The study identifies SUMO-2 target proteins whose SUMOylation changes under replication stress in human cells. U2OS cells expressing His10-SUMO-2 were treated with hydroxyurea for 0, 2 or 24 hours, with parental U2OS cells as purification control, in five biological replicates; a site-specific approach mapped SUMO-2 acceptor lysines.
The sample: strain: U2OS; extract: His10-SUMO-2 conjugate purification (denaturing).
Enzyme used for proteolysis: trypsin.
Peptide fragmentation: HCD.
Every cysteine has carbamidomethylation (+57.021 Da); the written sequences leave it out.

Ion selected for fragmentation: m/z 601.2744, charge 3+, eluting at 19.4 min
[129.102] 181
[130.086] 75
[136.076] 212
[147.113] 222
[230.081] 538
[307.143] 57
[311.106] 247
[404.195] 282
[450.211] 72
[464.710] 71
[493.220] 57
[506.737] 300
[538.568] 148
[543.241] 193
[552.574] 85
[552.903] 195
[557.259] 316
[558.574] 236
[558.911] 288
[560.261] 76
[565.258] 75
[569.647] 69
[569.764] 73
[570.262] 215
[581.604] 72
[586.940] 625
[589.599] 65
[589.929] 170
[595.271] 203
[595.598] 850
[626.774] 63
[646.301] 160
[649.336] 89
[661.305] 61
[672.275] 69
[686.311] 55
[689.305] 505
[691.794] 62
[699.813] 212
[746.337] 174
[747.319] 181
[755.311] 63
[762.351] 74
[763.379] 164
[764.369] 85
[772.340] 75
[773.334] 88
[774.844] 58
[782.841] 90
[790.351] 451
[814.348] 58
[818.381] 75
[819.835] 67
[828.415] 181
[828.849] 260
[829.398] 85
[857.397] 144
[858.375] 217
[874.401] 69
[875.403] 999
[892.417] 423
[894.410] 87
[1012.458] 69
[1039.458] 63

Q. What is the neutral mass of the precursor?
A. The neutral mass is 1800.801 Da, from (m/z − 1.00728) × 3.

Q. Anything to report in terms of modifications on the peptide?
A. Yes. To be listed: carbamylation on the N-terminus.

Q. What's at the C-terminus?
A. Lysine (K).

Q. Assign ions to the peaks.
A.
- 147.113: y1 +K
- 307.143: y2 +C
- 404.195: y3 +P
- 818.381: y6 +ERE
- 875.403: y7 +G
- 1012.458: y8 +H
- 506.737: y8²⁺
- 557.259: y9²⁺ +T
- 560.261: b4
- 689.305: b5 +E
- 790.351: b6 +T
- 699.813: b11²⁺
- 129.102: y1-H2O
- 130.086: y1-NH3
- 857.397: y7-H2O
- 858.375: y7-NH3
- 672.275: b5-NH3
- 772.340: b6-H2O
- 626.774: b10-NH3²⁺
- 819.835: b13-NH3²⁺
- 661.305: a5
- 762.351: a6
- 595.271: precursor-H2O³⁺
- 595.598: precursor-NH3³⁺

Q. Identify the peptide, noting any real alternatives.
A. [+43.0058]-RCLSETHGEREPCK
Certainty: 99%

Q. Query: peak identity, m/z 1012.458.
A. The peak at m/z 1012.458 is the ion y8, which here means the last 8 residues (HGEREPCK), charge 1+.

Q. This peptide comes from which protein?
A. E3 SUMO-protein ligase CBX4 (CBX4, O00257), residues 412 to 425.

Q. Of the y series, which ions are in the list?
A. y1, y2, y3, y6, y7, y8 and y9.